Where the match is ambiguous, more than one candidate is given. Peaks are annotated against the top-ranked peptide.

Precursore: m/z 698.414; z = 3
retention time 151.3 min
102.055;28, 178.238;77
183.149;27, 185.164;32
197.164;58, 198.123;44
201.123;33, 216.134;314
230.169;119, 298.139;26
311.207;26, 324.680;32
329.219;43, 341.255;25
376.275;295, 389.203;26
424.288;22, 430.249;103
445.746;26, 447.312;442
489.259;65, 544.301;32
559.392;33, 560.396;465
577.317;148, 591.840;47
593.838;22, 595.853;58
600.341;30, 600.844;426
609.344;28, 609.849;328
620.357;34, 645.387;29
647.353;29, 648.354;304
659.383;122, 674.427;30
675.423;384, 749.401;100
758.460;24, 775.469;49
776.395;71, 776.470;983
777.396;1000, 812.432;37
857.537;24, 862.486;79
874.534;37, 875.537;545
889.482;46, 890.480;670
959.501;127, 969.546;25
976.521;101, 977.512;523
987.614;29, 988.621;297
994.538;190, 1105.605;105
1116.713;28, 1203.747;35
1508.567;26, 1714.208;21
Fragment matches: 102.055 -> imm. E, 201.123 -> internal-IS, 230.169 -> whole tag, 376.275 -> y1, 447.312 -> y2, 544.301 -> b8-H2O²⁺, 560.396 -> y3, 600.844 -> b9-H2O²⁺, 609.849 -> b9²⁺, 659.383 -> b10²⁺, 675.423 -> y4, 758.460 -> y5-H2O, 776.470 -> y5, 875.537 -> y6, 988.621 -> y7, 1105.605 -> b8
Match: AEFAEISK[TMT6plex]LVTDLAK[TMT6plex] (prob. 99%)
Theoretical neutral mass: 2092.2186 Da
Intensity explained: 48%
Bonds covered: 7 of 14
From protein: Albumin (ALB, P49064)
Protein positions: 250-264
Protein's organism: Felis catus

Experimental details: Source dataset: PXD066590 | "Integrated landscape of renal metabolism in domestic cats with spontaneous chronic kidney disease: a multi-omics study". Sample origin: Felis catus. The sample: material: kidney cortex. Proteolysis was carried out with trypsin. Data were collected on Orbitrap Fusion Lumos.